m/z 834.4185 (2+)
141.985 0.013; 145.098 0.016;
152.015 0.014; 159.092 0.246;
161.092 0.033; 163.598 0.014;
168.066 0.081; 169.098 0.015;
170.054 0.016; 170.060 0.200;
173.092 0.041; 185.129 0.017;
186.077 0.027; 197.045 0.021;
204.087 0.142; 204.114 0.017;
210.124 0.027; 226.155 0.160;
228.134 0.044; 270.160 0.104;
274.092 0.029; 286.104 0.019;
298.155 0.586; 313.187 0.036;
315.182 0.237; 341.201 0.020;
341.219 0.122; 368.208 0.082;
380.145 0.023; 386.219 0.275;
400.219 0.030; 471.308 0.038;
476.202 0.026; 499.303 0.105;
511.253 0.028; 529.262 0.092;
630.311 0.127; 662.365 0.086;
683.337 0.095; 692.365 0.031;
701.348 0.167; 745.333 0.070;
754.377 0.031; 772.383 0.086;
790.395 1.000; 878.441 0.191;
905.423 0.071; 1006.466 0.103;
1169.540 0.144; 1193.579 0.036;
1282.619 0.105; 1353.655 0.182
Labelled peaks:
- 161.092: y2
- 790.395: y8
- 905.423: y9
- 1006.466: y10
- 1169.540: y11
- 1282.619: y12
- 1353.655: y13
- 315.182: b2
- 386.219: b3
- 499.303: b4
- 662.365: b5
- 878.441: b7
- 754.377: b13 2+
- 772.383: y8-H2O
- 298.155: b2-NH3
- 368.208: b3-H2O
- 471.308: a4
- 145.098: int. TA-CO
- 173.092: int. TA
- 185.129: int. AL
- 226.155: int. PK
- 313.187: int. PKS
- 380.145: int. YTD
- 400.219: int. PKSS
- 529.262: int. PKSSE
- 630.311: int. PKSSET
- 159.092: immonium W
Candidate peptides:
1. WKALYTDPKSSETAA - 99%
Monoisotopic mass: 1666.8203 Da | Precursor error: +1.3 ppm | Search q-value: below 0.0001 | Protein match: Retinoid-inducible serine carboxypeptidase (Scpep1, Q920A5) | Residues: 399-413 | Protein's organism: Mus musculus | Order not shown by the fragments: W1-K2, P8-T13

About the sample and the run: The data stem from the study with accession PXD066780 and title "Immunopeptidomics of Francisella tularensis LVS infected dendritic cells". The samples were not digested with a protease. The data come from Q Exactive.